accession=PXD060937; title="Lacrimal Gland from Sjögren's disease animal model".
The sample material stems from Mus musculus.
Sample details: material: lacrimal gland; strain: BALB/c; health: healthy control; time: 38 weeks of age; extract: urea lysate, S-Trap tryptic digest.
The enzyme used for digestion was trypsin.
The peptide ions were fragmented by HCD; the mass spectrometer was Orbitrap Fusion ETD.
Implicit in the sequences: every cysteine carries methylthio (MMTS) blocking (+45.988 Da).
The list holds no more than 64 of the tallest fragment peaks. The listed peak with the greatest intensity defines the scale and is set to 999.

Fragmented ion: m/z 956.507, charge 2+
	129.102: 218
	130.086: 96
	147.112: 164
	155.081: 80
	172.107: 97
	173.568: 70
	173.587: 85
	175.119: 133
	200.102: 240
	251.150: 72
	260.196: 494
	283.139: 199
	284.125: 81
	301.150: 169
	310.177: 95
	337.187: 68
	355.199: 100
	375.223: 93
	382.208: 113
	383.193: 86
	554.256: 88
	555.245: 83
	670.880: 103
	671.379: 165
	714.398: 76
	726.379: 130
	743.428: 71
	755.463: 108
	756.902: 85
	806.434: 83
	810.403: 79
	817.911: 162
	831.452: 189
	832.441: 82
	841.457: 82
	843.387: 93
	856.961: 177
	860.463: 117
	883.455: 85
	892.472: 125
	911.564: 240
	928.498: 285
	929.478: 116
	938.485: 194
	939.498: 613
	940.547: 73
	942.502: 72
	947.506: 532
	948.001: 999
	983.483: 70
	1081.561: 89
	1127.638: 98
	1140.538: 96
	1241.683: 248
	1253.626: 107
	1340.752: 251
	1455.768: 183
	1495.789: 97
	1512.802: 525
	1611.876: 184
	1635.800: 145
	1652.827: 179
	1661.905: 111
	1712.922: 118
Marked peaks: 129.102 [y1-H2O]; 130.086 [y1-NH3]; 147.112 [y1]; 155.081 [int. PG]; 172.107 [a2]; 200.102 [b2]; 260.196 [y2]; 283.139 [b3-H2O]; 284.125 [b3-NH3]; 301.150 [b3]; 375.223 [y3]; 382.208 [b4-H2O]; 383.193 [b4-NH3]; 554.256 [b6-H2O]; 555.245 [b6-NH3]; 670.880 [y12(2+)]; 671.379 [y12(2+) iso1]; 755.463 [y7]; 756.902 [y14(2+)]; 806.434 [y15(2+)]; 817.911 [b16-H2O(2+)]; 856.961 [y16(2+)]; 883.455 [b17(2+)]; 892.472 [y17(2+)]; 911.564 [y8]; 947.506 [p-H2O(2+)]; 948.001 [p-NH3(2+)]; 1127.638 [y10]; 1140.538 [b11-NH3]; 1241.683 [y11]; 1340.752 [y12]; 1455.768 [y13]; 1512.802 [y14]; 1611.876 [y15]; 1635.800 [b16-NH3]; 1652.827 [b16]; 1712.922 [y16]
Peptide matches:
1. QATVGDVNTDRPGLLDLK - confident
Matched intensity: 68% | Backbone bonds with an ion: 13 of 17 | Protein's organism: Mus musculus | Precursor neutral mass: 1910.999 Da